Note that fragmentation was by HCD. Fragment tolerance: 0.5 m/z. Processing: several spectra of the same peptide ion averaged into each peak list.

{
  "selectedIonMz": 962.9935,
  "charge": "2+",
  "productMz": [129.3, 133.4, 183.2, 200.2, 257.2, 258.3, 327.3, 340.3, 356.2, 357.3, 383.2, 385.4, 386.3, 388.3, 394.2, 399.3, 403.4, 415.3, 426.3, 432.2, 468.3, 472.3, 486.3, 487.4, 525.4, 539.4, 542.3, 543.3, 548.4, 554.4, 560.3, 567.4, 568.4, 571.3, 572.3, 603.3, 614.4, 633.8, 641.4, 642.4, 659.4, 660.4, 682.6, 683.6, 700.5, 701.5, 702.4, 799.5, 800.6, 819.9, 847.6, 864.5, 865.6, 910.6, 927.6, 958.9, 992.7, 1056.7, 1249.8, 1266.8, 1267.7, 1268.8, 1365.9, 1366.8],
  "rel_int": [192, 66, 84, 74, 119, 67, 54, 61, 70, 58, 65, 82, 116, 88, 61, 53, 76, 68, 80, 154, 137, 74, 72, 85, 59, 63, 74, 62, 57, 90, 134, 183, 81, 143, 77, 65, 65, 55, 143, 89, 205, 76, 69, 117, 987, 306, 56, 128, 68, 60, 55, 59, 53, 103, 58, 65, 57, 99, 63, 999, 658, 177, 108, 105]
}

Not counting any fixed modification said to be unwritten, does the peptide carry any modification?
No, none to report.

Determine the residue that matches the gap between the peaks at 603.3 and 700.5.
Measured gap 97.2 versus residue mass 97.1: a match to proline (P).

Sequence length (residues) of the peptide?
Residues: 18.

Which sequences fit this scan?
GDMGAQVPLEQVPSIQQK - 99%

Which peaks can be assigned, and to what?
129.3 [y1-H2O] | 257.2 [y2-H2O] | 385.4 [y3-H2O] | 386.3 [y3-NH3] | 403.4 [y3] | 432.2 [b5] | 542.3 [b6-H2O] | 560.3 [b6] | 603.3 [y5] | 641.4 [b7-H2O] | 659.4 [b7] | 660.4 [b7+i] | 682.6 [y6-H2O] | 683.6 [y12^2] | 700.5 [y6] | 701.5 [y6+i] | 799.5 [y7] | 800.6 [y7+i] | 910.6 [y8-NH3] | 927.6 [y8] | 1056.7 [y9] | 1249.8 [y11-NH3] | 1266.8 [y11] | 1267.7 [y11+i] | 1365.9 [y12] | 1366.8 [y12+i]

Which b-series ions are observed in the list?
b5, b6 and b7.

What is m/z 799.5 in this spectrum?
The ion observed at m/z 799.5 is y7. It represents the last 7 residues (VPSIQQK), charge 1+.

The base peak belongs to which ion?
The ion y11 accounts for m/z 1266.8: the last 11 residues (PLEQVPSIQQK), charge 1+.